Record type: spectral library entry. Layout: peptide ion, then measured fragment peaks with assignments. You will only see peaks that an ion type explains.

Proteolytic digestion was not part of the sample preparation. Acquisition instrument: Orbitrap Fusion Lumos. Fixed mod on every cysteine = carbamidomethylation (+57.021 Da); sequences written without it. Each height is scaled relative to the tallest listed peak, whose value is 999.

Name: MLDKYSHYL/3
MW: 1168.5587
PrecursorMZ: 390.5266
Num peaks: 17
104.053 403 immonium M
110.071 173 immonium H
132.102 130 y1
136.075 999 immonium Y
217.136 247 a2
295.164 166 y2
370.149 130 internal YSH-H2O
388.160 359 internal YSH
432.223 183 y3
516.255 145 internal KYSH
519.254 159 y4
551.222 79 internal YSHY
682.318 254 y5
810.411 226 y6
907.431 89 y7-H2O
925.440 427 y7
1038.524 45 y8
Confidence in the match: 99%